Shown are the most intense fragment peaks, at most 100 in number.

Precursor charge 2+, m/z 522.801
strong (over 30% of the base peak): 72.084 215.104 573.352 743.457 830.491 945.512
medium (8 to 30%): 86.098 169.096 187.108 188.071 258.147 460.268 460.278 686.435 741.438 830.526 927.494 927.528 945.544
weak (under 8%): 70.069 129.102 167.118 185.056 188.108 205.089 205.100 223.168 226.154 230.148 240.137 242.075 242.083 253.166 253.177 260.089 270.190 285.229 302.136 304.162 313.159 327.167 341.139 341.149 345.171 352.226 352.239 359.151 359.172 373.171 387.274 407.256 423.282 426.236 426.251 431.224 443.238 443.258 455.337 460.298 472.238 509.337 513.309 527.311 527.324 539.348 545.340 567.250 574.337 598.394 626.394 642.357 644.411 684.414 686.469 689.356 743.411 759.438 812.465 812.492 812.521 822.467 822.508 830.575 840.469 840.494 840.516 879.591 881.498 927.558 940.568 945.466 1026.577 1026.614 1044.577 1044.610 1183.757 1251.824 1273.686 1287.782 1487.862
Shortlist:
1. VDSGILRVW - secure, 99%
Modifications: none; Chemical formula: C48H77N13O13; Calculated monoisotopic mass: 1043.5764 Da; Matched intensity: 57%; Cleavages seen: 8 of 8; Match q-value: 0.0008; Protein match: WD repeat-containing protein 74 (WDR74, Q6RFH5); Species: Homo sapiens; Neutral mass: 1043.587 Da; Order not shown by the fragments: none
Assignments: 86.098: immonium L/I, 187.108: a2, 205.100: y1, 215.104: b2, 240.137: int. SGI-H2O, 258.147: int. SGI, 260.089: int. DSG, 302.136: b3, 304.162: y2, 341.149: b4-H2O, 359.151: b4, 373.171: int. DSGI, 443.238: y3-NH3, 460.268: y3, 472.238: b5, 573.352: y4, 686.435: y5, 741.438: b7, 743.457: y6, 812.465: y7-H2O, 822.467: b8-H2O, 830.491: y7, 840.494: b8, 927.494: y8-H2O, 945.512: y8

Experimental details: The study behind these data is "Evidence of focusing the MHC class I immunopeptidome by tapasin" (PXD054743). Species of origin: Homo sapiens. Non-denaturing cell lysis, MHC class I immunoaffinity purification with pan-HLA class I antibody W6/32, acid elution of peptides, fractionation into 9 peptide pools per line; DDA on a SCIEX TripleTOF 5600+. Recorded for this sample: strain: LCL 721.220; material: B-lymphoblast cell line; genotype: HLA-B*44:02 with tapasin; extract: MHC class I immunoaffinity purified peptides, acid eluted; fraction: 7. Undigested sample; no protease applied. Data acquired on TripleTOF 5600.